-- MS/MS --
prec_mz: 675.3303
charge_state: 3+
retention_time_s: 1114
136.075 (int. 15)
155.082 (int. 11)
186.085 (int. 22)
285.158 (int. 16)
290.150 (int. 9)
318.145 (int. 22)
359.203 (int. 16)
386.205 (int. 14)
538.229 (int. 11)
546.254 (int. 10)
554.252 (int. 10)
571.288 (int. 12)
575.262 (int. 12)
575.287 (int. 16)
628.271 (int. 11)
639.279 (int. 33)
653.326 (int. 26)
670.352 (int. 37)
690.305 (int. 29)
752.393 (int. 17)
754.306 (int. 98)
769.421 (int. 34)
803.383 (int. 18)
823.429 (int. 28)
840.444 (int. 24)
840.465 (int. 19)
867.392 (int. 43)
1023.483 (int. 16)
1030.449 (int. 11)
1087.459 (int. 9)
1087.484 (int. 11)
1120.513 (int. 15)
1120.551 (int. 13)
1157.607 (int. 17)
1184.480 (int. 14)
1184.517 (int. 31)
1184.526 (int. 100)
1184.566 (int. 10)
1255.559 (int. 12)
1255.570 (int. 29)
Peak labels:
- y4+, 538.229
- y5+, 639.279
- y6+, 754.306
- y7+, 867.392
- y8+, 1030.449
- y9+, 1087.484
- y10+, 1184.526
- y11+, 1255.559
- y11++, 628.271
- b2+, 186.085
- b3+, 285.158
- b4+, 386.205
- b6+, 571.288
- b7+, 670.352
- b8+, 769.421
- b9+, 840.465
- b12+, 1157.607
- y3-CH4SO+, 359.203
- y5-CH4SO+, 575.287
- y6-CH4SO+, 690.305
- y7-CH4SO+, 803.383
- y9-CH4SO+, 1023.483
- b6-NH3+, 554.252
- b7-NH3+, 653.326
- b8-NH3+, 752.393
- b9-NH3+, 823.429
- int(PG), 155.082
- int(PGY), 318.145
- int(PGYID), 546.254
- imm Y, 136.075
Ranked matches:
* ANVTANVVAPGYIDTDM[+15.9949]TR (99%)
Modified residues: oxidation on M17
Monoisotopic mass: 2022.9681 Da
Share of listed intensity explained: 82%
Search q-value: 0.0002
Neutral mass: 2022.969 Da

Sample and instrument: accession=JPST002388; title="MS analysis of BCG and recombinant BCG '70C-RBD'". The sample: organism: Mycobacterium bovis BCG; medium: Sauton medium; extract: SDS-PAGE gel band, in-gel trypsin digest. Cleaved with trypsin. Instrument for these spectra: TripleTOF 5600.